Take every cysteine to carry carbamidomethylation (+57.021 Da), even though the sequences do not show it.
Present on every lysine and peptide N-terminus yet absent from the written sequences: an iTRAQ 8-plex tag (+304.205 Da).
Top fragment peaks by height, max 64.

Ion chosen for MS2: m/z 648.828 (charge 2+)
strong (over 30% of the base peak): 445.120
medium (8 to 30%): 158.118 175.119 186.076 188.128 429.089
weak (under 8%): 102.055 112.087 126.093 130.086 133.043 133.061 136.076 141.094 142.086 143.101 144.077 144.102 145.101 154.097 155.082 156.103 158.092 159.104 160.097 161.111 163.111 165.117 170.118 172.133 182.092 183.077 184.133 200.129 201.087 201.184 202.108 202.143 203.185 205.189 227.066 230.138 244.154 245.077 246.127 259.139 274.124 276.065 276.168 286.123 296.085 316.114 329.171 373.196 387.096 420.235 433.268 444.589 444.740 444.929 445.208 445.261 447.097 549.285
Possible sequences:
1. QAEDCITR [fairly confident, 90%]
Modifications: only the fixed ones
Formula: C45[13C]7H89N16[15N]O19S
Theoretical neutral mass: 1295.6447 Da
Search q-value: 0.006
Labelled peaks:
* 175.12 = y1 +R
* 276.17 = y2 +T
* 549.29 = y4 +CI
* 433.27 = b1 +Q
* 158.09 = y1-NH3
* 259.14 = y2-NH3
* 102.06 = immonium E
* 112.09 = immonium R-NH3
* 133.04 = immonium C(cam)

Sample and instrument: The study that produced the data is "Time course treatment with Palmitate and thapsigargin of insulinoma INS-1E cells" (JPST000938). The material is from Rattus rattus. The sample: material: INS-1E insulinoma cells; strain: INS-1E. The proteins underwent trypsin digestion. The peptide ions were fragmented by HCD; the mass spectrometer was LTQ Orbitrap Velos.